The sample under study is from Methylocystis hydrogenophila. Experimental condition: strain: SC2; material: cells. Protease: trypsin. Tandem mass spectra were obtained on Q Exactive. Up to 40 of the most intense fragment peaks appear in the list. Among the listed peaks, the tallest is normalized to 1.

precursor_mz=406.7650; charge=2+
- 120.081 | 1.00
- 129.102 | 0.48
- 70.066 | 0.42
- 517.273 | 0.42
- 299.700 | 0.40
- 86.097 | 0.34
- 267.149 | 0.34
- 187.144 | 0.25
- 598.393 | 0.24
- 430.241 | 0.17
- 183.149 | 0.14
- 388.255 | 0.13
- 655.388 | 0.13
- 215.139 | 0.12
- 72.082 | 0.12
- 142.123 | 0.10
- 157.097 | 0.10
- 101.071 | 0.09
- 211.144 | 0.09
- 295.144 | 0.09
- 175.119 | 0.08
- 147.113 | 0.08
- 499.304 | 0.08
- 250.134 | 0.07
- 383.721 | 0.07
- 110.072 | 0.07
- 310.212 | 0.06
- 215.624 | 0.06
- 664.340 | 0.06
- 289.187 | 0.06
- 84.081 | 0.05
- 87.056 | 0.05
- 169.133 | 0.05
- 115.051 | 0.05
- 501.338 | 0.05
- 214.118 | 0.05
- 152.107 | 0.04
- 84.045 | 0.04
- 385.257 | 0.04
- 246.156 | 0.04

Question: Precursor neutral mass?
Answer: By the relation M = (m/z − 1.00728) × 2, M is 811.515 Da.

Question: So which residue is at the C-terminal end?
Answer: That is lysine (K).

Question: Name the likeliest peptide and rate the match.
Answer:
  LTPIVAAK (99%)

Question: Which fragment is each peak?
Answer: 70.066 P immonium, 72.082 V immonium, 84.081 K-NH3 immonium, 86.097 L/I immonium, 129.102 y(1)-H2O, 147.113 y(1), 187.144 a(2), 215.139 b(2), 289.187 y(3), 299.700 y(6) 2+, 310.212 int. PIV, 388.255 y(4), 501.338 y(5), 598.393 y(6)

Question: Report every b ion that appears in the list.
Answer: b2.

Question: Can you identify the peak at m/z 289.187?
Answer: The ion y(3) gives the peak at m/z 289.187; it corresponds to the last 3 residues (AAK), charge 1+.